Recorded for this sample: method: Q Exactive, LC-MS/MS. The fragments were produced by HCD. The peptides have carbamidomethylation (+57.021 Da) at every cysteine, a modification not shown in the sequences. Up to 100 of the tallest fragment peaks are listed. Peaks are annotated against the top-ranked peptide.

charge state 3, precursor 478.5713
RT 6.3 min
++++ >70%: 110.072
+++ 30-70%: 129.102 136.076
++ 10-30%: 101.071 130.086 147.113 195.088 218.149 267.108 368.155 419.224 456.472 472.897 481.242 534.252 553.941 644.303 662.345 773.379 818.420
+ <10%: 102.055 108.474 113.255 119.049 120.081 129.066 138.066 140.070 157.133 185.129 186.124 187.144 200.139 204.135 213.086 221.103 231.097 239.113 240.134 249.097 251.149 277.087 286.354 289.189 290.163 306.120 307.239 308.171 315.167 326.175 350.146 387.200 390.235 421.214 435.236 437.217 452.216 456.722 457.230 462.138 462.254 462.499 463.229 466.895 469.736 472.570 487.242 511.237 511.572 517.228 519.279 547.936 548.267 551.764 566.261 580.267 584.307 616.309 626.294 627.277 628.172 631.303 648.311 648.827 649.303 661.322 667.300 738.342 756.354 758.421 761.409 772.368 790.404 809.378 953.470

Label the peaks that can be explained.
- 101.071: imm(Q)
- 102.055: imm(E)
- 110.072: imm(H)
- 129.102: y(1)-H2O
- 130.086: y(1)-NH3
- 136.076: imm(Y)
- 147.113: y(1)
- 186.124: y(2)-H2O
- 204.135: y(2)
- 213.086: int. ET-H2O
- 231.097: int. ET
- 239.113: a(2)
- 249.097: b(2)-H2O
- 267.108: b(2)
- 315.167: y(3)-NH3
- 350.146: b(3)-H2O
- 368.155: b(3)
- 387.200: y(7)-NH3(2+)
- 419.224: y(4)
- 463.229: b(4)-H2O
- 472.570: precursor-H2O(3+)
- 472.897: precursor-NH3(3+)
- 481.242: b(4)
- 517.228: y(5)-NH3
- 534.252: y(5)
- 551.764: b(9)(2+)
- 584.307: y(10)(2+)
- 616.309: a(5)
- 626.294: b(5)-H2O
- 644.303: b(5)
- 648.827: y(11)(2+)
- 662.345: y(6)
- 772.368: b(6)
- 773.379: y(7)-NH3
- 790.404: y(7)
- 953.470: y(8)

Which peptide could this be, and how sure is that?
HETLYQKDSQGK
Confidence: 0.99
Runners-up: none